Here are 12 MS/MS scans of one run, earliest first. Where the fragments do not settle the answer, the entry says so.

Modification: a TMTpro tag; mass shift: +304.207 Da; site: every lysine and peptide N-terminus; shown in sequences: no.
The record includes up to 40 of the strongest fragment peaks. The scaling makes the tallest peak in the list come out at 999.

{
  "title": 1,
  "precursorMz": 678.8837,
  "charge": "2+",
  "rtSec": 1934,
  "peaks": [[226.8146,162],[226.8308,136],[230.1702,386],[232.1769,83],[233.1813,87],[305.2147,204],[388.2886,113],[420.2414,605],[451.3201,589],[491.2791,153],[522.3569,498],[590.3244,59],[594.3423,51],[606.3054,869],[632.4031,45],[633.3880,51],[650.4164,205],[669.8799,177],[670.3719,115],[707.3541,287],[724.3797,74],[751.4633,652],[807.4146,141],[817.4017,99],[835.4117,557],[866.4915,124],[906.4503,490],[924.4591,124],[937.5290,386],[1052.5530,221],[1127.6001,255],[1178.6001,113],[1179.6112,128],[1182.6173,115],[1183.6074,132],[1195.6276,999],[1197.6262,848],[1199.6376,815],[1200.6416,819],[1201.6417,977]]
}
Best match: DADTQAK
Confidence in the match: confident, 99%
Backbone bonds with an ion: 6 of 6 | From protein: Oxidase-related protein (cbaB, Q6MI75) | Protein's organism: Bdellovibrio bacteriovorus
Assignments: 451.3201 is y1; 522.3569 is y2; 650.4164 is y3; 751.4633 is y4; 866.4915 is y5; 937.5290 is y6; 420.2414 is b1; 491.2791 is b2; 606.3054 is b3; 707.3541 is b4; 835.4117 is b5; 906.4503 is b6; 632.4031 is y3-H2O; 633.3880 is y3-NH3; 817.4017 is b5-H2O; 807.4146 is a5; 669.8799 is precursor-H2O++; 670.3719 is precursor-NH3++; 305.2147 is whole tag

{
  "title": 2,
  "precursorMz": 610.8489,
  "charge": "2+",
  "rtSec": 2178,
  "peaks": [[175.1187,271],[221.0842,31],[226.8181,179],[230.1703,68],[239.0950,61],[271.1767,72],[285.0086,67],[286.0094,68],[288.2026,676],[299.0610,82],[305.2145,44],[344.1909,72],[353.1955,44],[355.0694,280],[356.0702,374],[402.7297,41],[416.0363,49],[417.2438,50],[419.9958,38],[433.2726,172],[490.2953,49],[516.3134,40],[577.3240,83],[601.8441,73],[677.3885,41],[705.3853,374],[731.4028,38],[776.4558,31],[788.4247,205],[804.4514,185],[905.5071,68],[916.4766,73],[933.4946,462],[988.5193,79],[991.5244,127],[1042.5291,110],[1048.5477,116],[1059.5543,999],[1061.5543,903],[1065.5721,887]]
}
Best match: QGSQVEIR
Confidence in the match: confident, 99%
Backbone bonds with an ion: 7 of 7 | From protein: ABC transporter substrate binding protein (Bd3413, Q6MHX1) | Protein's organism: Bdellovibrio bacteriovorus
Assignments: 175.1187 is y1; 288.2026 is y2; 417.2438 is y3; 516.3134 is y4; 731.4028 is y6; 788.4247 is y7; 433.2726 is b1; 490.2953 is b2; 577.3240 is b3; 705.3853 is b4; 804.4514 is b5; 933.4946 is b6; 271.1767 is y2-NH3; 916.4766 is b6-NH3; 677.3885 is a4; 776.4558 is a5; 601.8441 is precursor-H2O++; 305.2145 is whole tag

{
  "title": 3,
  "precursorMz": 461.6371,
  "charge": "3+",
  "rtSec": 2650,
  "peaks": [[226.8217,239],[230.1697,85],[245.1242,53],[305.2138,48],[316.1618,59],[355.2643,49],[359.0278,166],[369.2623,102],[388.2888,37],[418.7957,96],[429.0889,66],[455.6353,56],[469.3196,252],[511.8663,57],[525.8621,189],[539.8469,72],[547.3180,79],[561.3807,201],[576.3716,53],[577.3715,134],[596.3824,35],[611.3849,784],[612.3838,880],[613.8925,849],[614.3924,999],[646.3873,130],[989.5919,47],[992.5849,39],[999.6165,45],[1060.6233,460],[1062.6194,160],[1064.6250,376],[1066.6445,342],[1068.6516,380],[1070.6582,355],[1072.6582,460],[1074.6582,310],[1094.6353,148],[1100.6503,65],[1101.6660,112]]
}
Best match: KVTLASR
Confidence in the match: fairly confident, 90%
Backbone bonds with an ion: 5 of 6 | From protein: Putative cytochrome B subunit (sdhC, Q6MRQ1) | Protein's organism: Bdellovibrio bacteriovorus
Assignments: 547.3180 is y5; 646.3873 is y6; 369.2623 is b1++; 418.7957 is b2++; 469.3196 is b3++; 525.8621 is b4++; 561.3807 is b5++; 245.1242 is y2-NH3; 316.1618 is y3-NH3; 596.3824 is b6-NH3++; 455.6353 is precursor-H2O+++; 305.2138 is whole tag

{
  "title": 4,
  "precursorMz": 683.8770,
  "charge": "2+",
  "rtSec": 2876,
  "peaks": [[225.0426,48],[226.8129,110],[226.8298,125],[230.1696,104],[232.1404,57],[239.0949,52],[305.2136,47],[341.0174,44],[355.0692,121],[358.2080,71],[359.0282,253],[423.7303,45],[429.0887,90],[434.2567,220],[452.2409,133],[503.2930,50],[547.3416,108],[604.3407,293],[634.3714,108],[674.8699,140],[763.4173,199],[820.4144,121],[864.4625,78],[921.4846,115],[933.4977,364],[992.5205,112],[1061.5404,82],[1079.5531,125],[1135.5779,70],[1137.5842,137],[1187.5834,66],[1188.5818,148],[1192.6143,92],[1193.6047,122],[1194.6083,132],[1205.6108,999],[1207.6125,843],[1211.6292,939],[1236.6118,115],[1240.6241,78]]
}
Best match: ELSETGASLR
Confidence in the match: confident, 99%
Backbone bonds with an ion: 8 of 9 | From protein: histidine kinase (pilS, Q6MMW1) | Protein's organism: Bdellovibrio bacteriovorus
Assignments: 503.2930 is y5; 604.3407 is y6; 820.4144 is y8; 933.4977 is y9; 434.2567 is b1; 547.3416 is b2; 634.3714 is b3; 763.4173 is b4; 864.4625 is b5; 921.4846 is b6; 992.5205 is b7; 1079.5531 is b8; 358.2080 is y3-NH3; 1061.5404 is b8-H2O; 674.8699 is precursor-H2O++; 305.2136 is whole tag

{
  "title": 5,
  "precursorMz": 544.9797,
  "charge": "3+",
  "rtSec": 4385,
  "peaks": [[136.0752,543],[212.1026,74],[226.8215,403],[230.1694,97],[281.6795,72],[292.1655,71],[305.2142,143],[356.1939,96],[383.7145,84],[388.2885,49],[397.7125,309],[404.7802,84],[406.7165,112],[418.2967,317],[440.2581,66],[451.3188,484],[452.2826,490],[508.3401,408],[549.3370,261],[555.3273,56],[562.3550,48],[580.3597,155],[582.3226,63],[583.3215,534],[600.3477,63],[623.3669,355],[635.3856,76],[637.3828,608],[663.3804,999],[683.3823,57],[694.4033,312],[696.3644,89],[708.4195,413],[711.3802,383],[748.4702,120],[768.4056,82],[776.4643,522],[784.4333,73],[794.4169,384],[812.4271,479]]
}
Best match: FMQTLAGEK
Confidence in the match: confident, 99%
Backbone bonds with an ion: 8 of 8 | From protein: AroE protein (aroE, Q6MMW5) | Protein's organism: Bdellovibrio bacteriovorus
Assignments: 451.3188 is y1; 580.3597 is y2; 637.3828 is y3; 708.4195 is y4; 452.2826 is b1; 583.3215 is b2; 711.3802 is b3; 812.4271 is b4; 562.3550 is y2-H2O; 281.6795 is y2-H2O++; 582.3226 is y8-H2O++; 794.4169 is b4-H2O; 555.3273 is a2; 683.3823 is a3; 784.4333 is a4; 305.2142 is whole tag

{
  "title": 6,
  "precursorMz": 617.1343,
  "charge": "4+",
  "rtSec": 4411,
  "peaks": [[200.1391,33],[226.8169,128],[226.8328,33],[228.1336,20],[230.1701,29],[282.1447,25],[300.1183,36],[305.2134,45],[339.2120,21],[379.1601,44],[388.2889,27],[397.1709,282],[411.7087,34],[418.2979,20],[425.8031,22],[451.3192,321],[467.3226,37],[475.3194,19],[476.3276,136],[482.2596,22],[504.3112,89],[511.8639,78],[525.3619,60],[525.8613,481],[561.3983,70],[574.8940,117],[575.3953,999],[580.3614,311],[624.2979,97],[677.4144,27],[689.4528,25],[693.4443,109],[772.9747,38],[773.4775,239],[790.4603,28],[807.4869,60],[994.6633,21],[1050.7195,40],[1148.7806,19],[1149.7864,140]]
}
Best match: KITVVPPSDINLEK
Confidence in the match: confident, 99%
Backbone bonds with an ion: 9 of 13 | From protein: FecR protein domain-containing protein (Bd3031, Q6MIW4) | Protein's organism: Bdellovibrio bacteriovorus
Assignments: 451.3192 is y1; 580.3614 is y2; 693.4443 is y3; 807.4869 is y4; 425.8031 is b2++; 476.3276 is b3++; 1050.7195 is b4; 525.8613 is b4++; 1149.7864 is b5; 575.3953 is b5++; 773.4775 is b9++; 790.4603 is y4-NH3; 467.3226 is b3-H2O++; 200.1391 is int IN-CO; 228.1336 is int IN; 282.1447 is int PPS; 300.1183 is int PSD; 397.1709 is int PPSD; 624.2979 is int PPSDIN; 305.2134 is whole tag

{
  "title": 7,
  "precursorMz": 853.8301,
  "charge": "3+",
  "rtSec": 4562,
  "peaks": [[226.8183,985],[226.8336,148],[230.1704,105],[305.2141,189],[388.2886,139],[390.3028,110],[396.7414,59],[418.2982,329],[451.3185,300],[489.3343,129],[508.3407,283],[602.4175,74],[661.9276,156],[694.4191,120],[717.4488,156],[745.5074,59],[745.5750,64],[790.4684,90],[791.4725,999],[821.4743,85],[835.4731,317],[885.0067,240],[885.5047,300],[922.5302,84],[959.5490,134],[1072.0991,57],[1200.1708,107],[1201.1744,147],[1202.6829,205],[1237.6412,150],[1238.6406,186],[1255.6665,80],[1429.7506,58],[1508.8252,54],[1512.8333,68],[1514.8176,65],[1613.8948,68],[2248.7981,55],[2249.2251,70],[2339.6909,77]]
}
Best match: IALDNQYDKVPWGK
Confidence in the match: confident, 99%
Backbone bonds with an ion: 11 of 13 | From protein: o-succinylbenzoate synthase (menC, Q6MQC7) | Protein's organism: Bdellovibrio bacteriovorus
Assignments: 451.3185 is y1; 508.3407 is y2; 694.4191 is y3; 791.4725 is y4; 661.9276 is y6++; 418.2982 is b1; 489.3343 is b2; 602.4175 is b3; 717.4488 is b4; 959.5490 is b6; 1237.6412 is b8; 835.4731 is b9++; 885.0067 is b10++; 390.3028 is a1; 305.2141 is whole tag; 885.5047 is b10++ isotope; 1238.6406 is b8 isotope

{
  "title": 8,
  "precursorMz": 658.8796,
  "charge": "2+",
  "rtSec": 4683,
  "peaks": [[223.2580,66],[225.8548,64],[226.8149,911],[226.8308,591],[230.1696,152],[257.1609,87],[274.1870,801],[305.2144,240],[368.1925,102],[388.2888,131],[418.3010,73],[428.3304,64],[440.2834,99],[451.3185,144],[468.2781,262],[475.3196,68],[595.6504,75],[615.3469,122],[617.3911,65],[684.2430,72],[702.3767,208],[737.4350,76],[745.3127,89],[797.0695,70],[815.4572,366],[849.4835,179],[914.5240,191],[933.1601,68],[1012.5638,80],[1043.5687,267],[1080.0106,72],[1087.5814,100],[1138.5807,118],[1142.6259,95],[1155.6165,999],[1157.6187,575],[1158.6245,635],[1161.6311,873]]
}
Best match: YFSLVEVR
Confidence in the match: confident, 99%
Backbone bonds with an ion: 7 of 7 | From protein: Pseudouridine synthase Rlu family protein (Bd1323, Q6MND5) | Protein's organism: Bdellovibrio bacteriovorus
Assignments: 274.1870 is y2; 849.4835 is y7; 468.2781 is b1; 615.3469 is b2; 702.3767 is b3; 815.4572 is b4; 914.5240 is b5; 1043.5687 is b6; 1142.6259 is b7; 257.1609 is y2-NH3; 440.2834 is a1; 305.2144 is whole tag

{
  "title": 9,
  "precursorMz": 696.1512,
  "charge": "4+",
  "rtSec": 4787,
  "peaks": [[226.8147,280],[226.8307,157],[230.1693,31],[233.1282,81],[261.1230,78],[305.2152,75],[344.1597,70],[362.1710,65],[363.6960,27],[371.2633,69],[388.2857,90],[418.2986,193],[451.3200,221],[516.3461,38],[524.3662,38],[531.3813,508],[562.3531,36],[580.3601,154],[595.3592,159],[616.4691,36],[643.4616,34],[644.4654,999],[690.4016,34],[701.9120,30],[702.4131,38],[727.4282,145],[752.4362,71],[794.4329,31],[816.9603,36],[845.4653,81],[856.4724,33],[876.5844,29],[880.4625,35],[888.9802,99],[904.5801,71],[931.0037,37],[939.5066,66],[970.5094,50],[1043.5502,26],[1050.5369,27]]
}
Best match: LLLPYTSGETKNEFEK
Confidence in the match: confident, 99%
Backbone bonds with an ion: 14 of 15 | From protein: Transcriptional reguator, TetR family (Bd3521, Q6MHM0) | Protein's organism: Bdellovibrio bacteriovorus
Assignments: 451.3200 is y1; 580.3601 is y2; 727.4282 is y3; 856.4724 is y4; 970.5094 is y5; 701.9120 is y6++; 752.4362 is y7++; 816.9603 is y8++; 845.4653 is y9++; 888.9802 is y10++; 939.5066 is y11++; 418.2986 is b1; 531.3813 is b2; 644.4654 is b3; 904.5801 is b5; 562.3531 is y2-H2O; 880.4625 is y10-NH3++; 616.4691 is a3; 876.5844 is a5; 233.1282 is int PY-CO; 261.1230 is int PY; 344.1597 is int PYT-H2O; 362.1710 is int PYT; 305.2152 is whole tag; 702.4131 is y6++ isotope

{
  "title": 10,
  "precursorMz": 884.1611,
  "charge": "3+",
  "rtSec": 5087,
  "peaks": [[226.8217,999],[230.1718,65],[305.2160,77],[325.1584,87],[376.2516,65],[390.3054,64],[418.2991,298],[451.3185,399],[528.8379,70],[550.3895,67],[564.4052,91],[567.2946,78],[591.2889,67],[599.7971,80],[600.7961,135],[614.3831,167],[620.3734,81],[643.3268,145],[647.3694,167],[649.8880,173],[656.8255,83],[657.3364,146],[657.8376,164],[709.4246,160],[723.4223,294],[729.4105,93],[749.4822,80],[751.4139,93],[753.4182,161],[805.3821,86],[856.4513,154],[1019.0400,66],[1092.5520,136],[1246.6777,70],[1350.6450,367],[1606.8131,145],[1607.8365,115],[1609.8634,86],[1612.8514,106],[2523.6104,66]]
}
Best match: KGYVQNFISEFDYK
Confidence in the match: confident, 99%
Backbone bonds with an ion: 7 of 13 | From protein: Phenol 2-monooxygenase (Bd2437, Q6MKF7) | Protein's organism: Bdellovibrio bacteriovorus
Assignments: 451.3185 is y1; 614.3831 is y2; 729.4105 is y3; 1092.5520 is y6; 528.8379 is b4++; 649.8880 is b6++; 723.4223 is b7++; 1019.0400 is b12++; 305.2160 is whole tag

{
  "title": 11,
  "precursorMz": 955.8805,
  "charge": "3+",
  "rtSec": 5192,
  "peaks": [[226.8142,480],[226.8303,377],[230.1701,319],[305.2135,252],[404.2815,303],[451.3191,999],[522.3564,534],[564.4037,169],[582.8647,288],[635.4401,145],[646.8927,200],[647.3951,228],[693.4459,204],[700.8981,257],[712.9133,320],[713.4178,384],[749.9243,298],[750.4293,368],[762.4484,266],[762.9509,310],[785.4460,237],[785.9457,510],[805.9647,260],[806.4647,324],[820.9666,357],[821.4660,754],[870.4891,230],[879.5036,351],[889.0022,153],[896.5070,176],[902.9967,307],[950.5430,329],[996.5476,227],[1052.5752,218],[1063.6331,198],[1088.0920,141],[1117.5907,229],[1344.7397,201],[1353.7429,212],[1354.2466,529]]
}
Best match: AQLKDQMVSFLTSDEIK
Confidence in the match: fairly confident, 90%
Backbone bonds with an ion: 6 of 16 | From protein: Hypoxanthine phosphoribosyltransferase (hprT, Q6MRG3) | Protein's organism: Bdellovibrio bacteriovorus
Assignments: 451.3191 is y1; 564.4037 is y2; 693.4459 is y3; 996.5476 is y6; 582.8647 is b5++; 646.8927 is b6++; 870.4891 is b10-NH3++; 305.2135 is whole tag; 647.3951 is b6++ isotope

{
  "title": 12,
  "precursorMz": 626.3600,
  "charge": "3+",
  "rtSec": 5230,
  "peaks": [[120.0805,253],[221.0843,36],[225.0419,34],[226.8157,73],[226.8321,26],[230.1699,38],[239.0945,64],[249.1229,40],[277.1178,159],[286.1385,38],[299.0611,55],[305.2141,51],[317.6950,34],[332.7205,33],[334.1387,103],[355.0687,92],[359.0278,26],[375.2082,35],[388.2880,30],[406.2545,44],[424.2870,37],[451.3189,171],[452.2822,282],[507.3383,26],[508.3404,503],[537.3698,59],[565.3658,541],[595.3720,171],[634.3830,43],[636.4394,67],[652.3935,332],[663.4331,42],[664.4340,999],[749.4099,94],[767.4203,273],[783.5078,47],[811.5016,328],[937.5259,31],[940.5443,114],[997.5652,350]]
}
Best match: FIVFEGLDGSGK
Confidence in the match: tentative, 50%
Close rivals: FLVFEGLDGSGK - tentative, 50%
Leucine and isoleucine cannot be told apart here.
Assignments (first sequence): 451.3189 is y1; 508.3404 is y2; 595.3720 is y3; 652.3935 is y4; 767.4203 is y5; 937.5259 is y7; 452.2822 is b1; 565.3658 is b2; 664.4340 is b3; 811.5016 is b4; 940.5443 is b5; 997.5652 is b6; 634.3830 is y4-H2O; 317.6950 is y4-H2O++; 749.4099 is y5-H2O; 375.2082 is y5-H2O++; 424.2870 is a1; 537.3698 is a2; 636.4394 is a3; 783.5078 is a4; 249.1229 is int FE-CO; 277.1178 is int FE; 286.1385 is int GLD; 334.1387 is int FEG; 120.0805 is imm. F; 305.2141 is whole tag

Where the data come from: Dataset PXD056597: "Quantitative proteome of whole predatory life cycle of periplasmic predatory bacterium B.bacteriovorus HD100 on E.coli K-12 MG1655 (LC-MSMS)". The sample comes from Bdellovibrio bacteriovorus HD100. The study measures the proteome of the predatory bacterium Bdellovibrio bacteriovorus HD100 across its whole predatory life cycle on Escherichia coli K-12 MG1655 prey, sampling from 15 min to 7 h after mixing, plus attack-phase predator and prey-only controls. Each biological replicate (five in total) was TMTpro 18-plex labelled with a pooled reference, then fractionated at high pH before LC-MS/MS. Protease for the digest: trypsin. MS used: Orbitrap Fusion Lumos.